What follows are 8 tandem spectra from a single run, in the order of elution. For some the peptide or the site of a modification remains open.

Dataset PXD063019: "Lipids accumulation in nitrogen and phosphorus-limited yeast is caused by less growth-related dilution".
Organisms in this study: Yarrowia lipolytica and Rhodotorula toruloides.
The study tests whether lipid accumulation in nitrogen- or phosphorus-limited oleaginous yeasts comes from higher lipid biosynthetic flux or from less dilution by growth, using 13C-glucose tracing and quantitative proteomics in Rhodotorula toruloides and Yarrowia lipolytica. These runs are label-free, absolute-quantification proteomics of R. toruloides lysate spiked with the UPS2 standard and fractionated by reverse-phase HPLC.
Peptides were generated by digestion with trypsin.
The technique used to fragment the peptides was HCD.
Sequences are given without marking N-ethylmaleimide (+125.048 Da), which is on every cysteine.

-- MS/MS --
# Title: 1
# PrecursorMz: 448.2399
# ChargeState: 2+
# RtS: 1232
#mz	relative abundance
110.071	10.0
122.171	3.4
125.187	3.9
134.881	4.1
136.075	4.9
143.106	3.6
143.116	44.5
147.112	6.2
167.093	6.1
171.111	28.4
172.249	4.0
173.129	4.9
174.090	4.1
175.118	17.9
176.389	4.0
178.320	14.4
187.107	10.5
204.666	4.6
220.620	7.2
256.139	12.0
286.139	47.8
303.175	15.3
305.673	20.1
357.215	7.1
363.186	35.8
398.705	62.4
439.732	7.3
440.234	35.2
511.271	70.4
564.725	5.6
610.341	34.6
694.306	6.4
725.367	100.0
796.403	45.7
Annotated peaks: none
Sequences that fit: unassigned

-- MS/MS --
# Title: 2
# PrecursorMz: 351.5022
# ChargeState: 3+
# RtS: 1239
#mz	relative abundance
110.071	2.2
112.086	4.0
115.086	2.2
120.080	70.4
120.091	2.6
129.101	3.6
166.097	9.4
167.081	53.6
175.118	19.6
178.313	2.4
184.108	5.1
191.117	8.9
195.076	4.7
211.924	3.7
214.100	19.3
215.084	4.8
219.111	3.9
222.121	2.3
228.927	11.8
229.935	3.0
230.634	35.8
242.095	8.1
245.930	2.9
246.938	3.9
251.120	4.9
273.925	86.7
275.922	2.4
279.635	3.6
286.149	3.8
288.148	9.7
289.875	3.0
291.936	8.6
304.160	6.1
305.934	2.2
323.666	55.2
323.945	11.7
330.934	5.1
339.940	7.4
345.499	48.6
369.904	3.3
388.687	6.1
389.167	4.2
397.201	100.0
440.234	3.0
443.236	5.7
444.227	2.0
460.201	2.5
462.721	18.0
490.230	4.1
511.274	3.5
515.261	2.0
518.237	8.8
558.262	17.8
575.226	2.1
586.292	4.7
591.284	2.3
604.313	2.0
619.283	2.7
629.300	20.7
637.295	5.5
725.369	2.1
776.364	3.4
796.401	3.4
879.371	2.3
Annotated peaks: 175.118 [y1], 304.160 [y2], 230.634 [y3 2+], 288.148 [y4 2+], 323.666 [y5 2+], 397.201 [y6 2+], 462.721 [y7 2+], 286.149 [y2-H2O], 443.236 [y3-NH3], 222.121 [y3-NH3 2+], 558.262 [y4-NH3], 279.635 [y4-NH3 2+], 629.300 [y5-NH3], 776.364 [y6-NH3], 388.687 [y6-NH3 2+], 242.095 [b2-H2O], 389.167 [b3-H2O], 460.201 [b4-H2O], 575.226 [b5-H2O], 345.499 [parent-H2O 3+], 191.117 [internal-FA-CO], 219.111 [internal-FA], 112.086 [imm R-NH3], 120.080 [imm F]
Sequences that fit:
1) QMFADRER (confident)
Matched intensity: 59%
Bonds covered: 7 of 7
Stretches of unproven order: none
Probable second peptide in the scan: TGVADVAHQR/3 at m/z 351.85, with 440.234 [y3], 511.274 [y4], 725.369 [y6], 796.401 [y7]

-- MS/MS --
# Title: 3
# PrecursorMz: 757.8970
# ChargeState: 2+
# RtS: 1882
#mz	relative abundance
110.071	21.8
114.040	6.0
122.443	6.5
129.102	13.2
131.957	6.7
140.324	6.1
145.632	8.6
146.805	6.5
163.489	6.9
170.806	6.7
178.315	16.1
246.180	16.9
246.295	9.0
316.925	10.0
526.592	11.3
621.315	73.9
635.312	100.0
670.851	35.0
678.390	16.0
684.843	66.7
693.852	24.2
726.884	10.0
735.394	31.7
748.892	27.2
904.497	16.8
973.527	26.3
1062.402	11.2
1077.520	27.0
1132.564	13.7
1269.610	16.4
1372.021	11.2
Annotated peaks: none
Sequences that fit: no confident match

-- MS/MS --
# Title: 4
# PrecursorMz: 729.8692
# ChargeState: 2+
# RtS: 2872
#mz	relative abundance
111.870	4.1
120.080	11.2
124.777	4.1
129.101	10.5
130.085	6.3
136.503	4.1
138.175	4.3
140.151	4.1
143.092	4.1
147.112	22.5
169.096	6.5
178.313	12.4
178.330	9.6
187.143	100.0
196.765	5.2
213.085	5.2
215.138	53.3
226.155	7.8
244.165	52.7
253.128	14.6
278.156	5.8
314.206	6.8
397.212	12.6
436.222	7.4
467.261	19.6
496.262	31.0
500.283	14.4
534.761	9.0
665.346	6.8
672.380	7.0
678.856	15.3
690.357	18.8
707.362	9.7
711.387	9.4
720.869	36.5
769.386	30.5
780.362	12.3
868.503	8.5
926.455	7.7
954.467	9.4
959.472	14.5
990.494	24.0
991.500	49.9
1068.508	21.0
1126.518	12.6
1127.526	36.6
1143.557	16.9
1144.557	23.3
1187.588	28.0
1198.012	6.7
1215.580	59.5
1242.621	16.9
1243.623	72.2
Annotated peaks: none
Sequences that fit: unassigned

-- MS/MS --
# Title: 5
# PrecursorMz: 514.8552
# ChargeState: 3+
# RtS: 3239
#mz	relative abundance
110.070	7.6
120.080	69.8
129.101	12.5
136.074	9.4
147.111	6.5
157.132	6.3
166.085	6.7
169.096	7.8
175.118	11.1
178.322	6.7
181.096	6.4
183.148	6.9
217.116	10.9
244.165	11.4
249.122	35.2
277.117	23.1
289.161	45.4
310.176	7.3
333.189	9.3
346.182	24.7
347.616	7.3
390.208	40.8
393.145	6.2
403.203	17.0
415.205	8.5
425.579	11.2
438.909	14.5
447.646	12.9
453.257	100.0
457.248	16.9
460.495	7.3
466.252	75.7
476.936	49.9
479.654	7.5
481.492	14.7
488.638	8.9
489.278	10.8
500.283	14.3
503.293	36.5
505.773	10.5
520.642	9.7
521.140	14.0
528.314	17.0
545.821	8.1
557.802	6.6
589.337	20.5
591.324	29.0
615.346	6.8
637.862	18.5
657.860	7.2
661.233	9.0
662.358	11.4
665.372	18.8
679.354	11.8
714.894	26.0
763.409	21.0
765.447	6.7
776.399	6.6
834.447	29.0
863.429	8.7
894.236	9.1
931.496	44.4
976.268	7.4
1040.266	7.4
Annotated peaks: none
Sequences that fit: none found

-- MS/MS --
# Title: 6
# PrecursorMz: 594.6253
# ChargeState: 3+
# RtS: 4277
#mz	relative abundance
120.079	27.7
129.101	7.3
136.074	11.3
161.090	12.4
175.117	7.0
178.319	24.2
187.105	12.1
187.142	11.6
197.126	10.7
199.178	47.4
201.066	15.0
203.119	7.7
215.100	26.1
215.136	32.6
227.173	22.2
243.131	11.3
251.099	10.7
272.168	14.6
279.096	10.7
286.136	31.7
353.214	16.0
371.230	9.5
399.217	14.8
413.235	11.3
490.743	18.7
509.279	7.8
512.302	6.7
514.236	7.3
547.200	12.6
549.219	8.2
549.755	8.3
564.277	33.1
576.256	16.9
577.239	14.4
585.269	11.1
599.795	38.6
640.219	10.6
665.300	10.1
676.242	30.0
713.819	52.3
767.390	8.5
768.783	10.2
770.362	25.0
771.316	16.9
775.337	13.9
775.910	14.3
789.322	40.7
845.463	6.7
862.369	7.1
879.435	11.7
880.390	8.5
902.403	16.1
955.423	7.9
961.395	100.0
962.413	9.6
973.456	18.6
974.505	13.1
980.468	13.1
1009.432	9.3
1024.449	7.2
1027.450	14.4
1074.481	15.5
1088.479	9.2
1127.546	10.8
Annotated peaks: 175.117 [y1], 272.168 [y2], 879.435 [y8], 490.743 [y9 2+], 1127.546 [y10], 564.277 [y10 2+], 599.795 [y11 2+], 713.819 [y12 2+], 770.362 [y13 2+], 243.131 [b2], 215.136 [a2], 120.079 [imm F]
Sequences that fit:
1) ELLCAFTDAANHVPR (confident)
Matched intensity: 26%
Bonds covered: 8 of 14
From protein: U3 small nucleolar RNA-associated protein 10 (FGENESH: predicted gene_13.77, A0A0K3CT51)
Stretches of unproven order: E1-L2, D8-V13

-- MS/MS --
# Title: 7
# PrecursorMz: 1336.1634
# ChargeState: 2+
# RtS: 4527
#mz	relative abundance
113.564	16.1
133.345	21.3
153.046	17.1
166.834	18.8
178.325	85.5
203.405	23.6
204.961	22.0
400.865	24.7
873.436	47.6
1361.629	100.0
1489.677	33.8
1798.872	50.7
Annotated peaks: 1361.629 [y13], 1489.677 [y14], 1798.872 [y17], 873.436 [b8]
Sequences that fit:
1) LPEIYAGEPLVQPGEGEANQGFEVK (tentative)

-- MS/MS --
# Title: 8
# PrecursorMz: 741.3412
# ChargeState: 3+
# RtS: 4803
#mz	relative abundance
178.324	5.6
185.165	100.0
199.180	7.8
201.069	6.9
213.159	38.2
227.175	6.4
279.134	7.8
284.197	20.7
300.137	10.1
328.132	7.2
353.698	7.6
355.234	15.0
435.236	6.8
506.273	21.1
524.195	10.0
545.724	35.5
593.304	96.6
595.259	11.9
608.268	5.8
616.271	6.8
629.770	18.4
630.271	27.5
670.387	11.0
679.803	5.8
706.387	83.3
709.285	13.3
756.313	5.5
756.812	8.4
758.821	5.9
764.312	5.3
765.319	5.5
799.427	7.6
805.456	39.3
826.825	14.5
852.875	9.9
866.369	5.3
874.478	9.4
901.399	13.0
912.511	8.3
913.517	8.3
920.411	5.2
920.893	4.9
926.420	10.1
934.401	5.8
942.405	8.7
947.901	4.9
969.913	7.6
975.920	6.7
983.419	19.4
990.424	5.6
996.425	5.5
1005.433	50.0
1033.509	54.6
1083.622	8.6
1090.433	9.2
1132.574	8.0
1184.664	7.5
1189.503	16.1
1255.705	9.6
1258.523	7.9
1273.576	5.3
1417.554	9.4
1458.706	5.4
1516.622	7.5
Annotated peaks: none
Sequences that fit: none found